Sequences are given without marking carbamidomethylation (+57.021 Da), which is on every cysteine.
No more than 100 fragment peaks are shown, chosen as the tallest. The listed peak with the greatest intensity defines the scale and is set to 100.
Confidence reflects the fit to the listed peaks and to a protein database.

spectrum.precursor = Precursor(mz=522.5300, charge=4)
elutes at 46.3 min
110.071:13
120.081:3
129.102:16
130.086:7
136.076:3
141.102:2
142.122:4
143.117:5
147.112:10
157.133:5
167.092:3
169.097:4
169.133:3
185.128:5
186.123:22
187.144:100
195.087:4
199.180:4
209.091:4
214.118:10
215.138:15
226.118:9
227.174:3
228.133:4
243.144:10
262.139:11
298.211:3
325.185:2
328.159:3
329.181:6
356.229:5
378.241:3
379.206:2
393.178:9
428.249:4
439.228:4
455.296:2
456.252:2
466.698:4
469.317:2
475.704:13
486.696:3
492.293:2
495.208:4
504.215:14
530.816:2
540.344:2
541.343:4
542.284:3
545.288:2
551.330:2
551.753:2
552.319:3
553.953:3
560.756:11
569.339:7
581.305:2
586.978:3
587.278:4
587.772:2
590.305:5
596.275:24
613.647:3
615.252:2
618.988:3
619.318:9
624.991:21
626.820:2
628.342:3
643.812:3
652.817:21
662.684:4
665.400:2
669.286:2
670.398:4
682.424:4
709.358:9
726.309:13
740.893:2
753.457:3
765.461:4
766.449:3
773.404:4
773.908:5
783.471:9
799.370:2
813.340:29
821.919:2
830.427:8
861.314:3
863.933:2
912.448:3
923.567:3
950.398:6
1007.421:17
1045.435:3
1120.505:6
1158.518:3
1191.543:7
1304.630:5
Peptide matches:
- TLNVNKIIALGHSGFEMDK 99%
Modifications: none
Mass error: +1.3 ppm
Intensity explained: 79%
Bonds covered: 17 of 18
Source protein: 5'-nucleotidase (NT5E, P21589)
Location: 209-227
Organism: Homo sapiens
Stretches of unproven order: F15-E16
Fragment assignments: immonium H at 110.071 | immonium F at 120.081 | y1-H2O at 129.102 | y1-NH3 at 130.086 | y1 at 147.112 | IA-CO internal at 157.133 | GH-CO internal at 167.092 | IA internal at 185.128 | NV-CO internal at 186.123 | a2 at 187.144 | GH internal at 195.087 | II-CO internal at 199.180 | NV internal at 214.118 | b2 at 215.138 | II internal at 227.174 | LN internal at 228.133 | NK internal at 243.144 | y2 at 262.139 | IIA internal at 298.211 | NVN internal at 328.159 | b3 at 329.181 | NKI internal at 356.229 | ALGH internal at 379.206 | y3 at 393.178 | b4 at 428.249 | VNKI internal at 455.296 | NVNK internal at 456.252 | y8-H2O++ at 466.698 | y8++ at 475.704 | y9-H2O++ at 495.208 | y9++ at 504.215 | y10-H2O++ at 551.753 | y15+++ at 553.953 | y10++ at 560.756 | y16+++ at 586.978 | y11++ at 596.275 | y17+++ at 624.991 | y12-H2O++ at 643.812 | y12++ at 652.817 | y18+++ at 662.684 | y5 at 669.286 | y13++ at 709.358 | y6 at 726.309 | b7-H2O at 765.461 | b7-NH3 at 766.449 | y14++ at 773.404 | y14++ iso1 at 773.908 | b7 at 783.471 | y7 at 813.340 | y15-NH3++ at 821.919 | y15++ at 830.427 | y8 at 950.398 | y9 at 1007.421 | y10 at 1120.505 | y11 at 1191.543 | y12 at 1304.630

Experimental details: Sample source (organism): Homo sapiens. Protease used: trypsin. Note that fragmentation was by HCD.